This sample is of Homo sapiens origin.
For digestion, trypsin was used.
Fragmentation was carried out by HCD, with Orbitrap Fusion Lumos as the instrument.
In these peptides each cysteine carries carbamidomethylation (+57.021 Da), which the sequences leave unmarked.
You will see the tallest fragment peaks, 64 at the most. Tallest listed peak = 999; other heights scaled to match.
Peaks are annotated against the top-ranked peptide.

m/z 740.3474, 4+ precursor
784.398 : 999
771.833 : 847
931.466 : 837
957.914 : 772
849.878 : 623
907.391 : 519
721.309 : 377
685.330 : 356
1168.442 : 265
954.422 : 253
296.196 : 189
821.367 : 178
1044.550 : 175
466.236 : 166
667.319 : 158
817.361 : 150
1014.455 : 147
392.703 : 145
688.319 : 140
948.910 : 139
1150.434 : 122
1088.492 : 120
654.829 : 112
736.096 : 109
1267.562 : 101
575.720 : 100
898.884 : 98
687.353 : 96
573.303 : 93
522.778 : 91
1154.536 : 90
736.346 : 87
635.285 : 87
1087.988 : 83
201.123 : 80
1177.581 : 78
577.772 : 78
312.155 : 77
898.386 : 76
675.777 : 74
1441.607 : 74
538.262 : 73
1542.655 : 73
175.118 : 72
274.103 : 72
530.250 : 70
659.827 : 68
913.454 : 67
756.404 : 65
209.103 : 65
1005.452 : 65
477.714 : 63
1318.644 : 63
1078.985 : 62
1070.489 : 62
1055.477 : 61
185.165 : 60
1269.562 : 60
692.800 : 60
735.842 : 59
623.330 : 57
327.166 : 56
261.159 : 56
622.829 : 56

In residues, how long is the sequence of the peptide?
It contains 27 residues.

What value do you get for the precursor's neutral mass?
In daltons, 2957.360, from (m/z − 1.00728) × 4.

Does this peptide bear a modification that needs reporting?
Yes, the following: deamidation on N16.

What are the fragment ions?
m/z 175.118: y1+
m/z 530.250: y4+
m/z 688.319: y6+
m/z 817.361: y7+
m/z 954.422: y8+
m/z 477.714: y8++
m/z 1154.536: y10+
m/z 577.772: y10++
m/z 1269.562: y11+
m/z 635.285: y11++
m/z 692.800: y12++
m/z 1441.607: y13+
m/z 721.309: y13++
m/z 1542.655: y14+
m/z 771.833: y14++
m/z 821.367: y15++
m/z 849.878: y16++
m/z 907.391: y17++
m/z 957.914: y18++
m/z 1014.455: y19++
m/z 1087.988: y20++
m/z 209.103: b2+
m/z 538.262: b5+
m/z 685.330: b6+
m/z 784.398: b7+
m/z 392.703: b7++
m/z 931.466: b8+
m/z 466.236: b8++
m/z 1044.550: b9+
m/z 522.778: b9++
m/z 573.303: b10++
m/z 898.386: y17-H2O++
m/z 898.884: y17-NH3++
m/z 948.910: y18-H2O++
m/z 1005.452: y19-H2O++
m/z 1078.985: y20-H2O++
m/z 667.319: b6-H2O+
m/z 913.454: b8-H2O+
m/z 756.404: a7+
m/z 735.842: precursor-H2O++++
m/z 736.096: precursor-NH3++++
m/z 201.123: int(LS)
m/z 261.159: int(FL)
m/z 274.103: int(TDG)
m/z 736.346: precursor-NH3++++ iso1
m/z 1088.492: y20++ iso1

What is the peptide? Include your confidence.
HAELSFVFLTDGVTGN[+0.9840]DSLHESAHSMR
Conf.: 0.99
Alternative assignments: -

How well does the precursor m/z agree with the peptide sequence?
Error in ppm: -0.3 (calculated m/z 740.3476).

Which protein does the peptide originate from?
Collagen alpha-2(VI) chain (COL6A2, P12110), residues 939 to 965.

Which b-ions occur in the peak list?
b2, b5, b6, b7, b8, b9 and b10.

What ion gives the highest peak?
The annotation at m/z 784.398 is b7+, which stands for the first 7 residues (HAELSFV), charge 1+.